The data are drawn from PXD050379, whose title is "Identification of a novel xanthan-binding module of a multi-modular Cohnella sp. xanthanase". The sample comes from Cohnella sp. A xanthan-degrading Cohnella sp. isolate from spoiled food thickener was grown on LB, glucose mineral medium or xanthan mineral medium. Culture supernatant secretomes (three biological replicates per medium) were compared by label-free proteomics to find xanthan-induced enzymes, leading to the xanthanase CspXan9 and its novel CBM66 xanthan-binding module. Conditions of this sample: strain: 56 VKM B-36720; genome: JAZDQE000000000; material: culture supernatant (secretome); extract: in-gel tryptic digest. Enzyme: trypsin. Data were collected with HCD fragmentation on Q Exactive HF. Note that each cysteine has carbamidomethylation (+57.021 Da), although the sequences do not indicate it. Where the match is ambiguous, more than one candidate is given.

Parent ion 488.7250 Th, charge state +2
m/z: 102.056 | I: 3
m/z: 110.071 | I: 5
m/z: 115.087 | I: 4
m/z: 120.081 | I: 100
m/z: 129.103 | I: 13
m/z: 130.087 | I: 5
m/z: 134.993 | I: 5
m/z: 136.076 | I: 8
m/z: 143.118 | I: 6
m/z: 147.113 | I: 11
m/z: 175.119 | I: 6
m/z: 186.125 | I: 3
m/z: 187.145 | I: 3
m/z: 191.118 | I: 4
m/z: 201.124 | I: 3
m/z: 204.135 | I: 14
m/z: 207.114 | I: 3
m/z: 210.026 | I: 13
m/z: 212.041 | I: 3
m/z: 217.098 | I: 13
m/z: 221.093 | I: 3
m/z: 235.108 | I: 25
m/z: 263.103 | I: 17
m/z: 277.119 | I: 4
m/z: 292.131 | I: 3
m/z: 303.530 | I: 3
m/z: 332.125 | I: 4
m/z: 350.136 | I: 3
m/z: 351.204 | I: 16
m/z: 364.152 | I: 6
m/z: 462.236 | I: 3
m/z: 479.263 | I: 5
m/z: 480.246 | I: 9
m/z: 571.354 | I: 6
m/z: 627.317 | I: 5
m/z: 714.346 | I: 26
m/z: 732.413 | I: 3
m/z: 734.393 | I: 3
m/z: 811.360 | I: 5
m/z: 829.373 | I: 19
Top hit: FDSFEFGK
Confidence: high, 99%
Modified residues: none | Theoretical neutral mass: 975.4338 Da | Explained intensity: 74% | Backbone bonds with an ion: 7 of 7 | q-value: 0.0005 | Residues the ladder does not order: none
Assignments: 147.11 is y1+ | 204.14 is y2+ | 351.20 is y3+ | 480.25 is y4+ | 627.32 is y5+ | 714.35 is y6+ | 829.37 is y7+ | 263.10 is b2+ | 350.14 is b3+ | 129.10 is y1-H2O+ | 130.09 is y1-NH3+ | 186.13 is y2-H2O+ | 462.24 is y4-H2O+ | 811.36 is y7-H2O+ | 332.13 is b3-H2O+ | 235.11 is a2+ | 277.12 is int(FE) | 364.15 is int(SFE) | 102.06 is E immonium | 120.08 is F immonium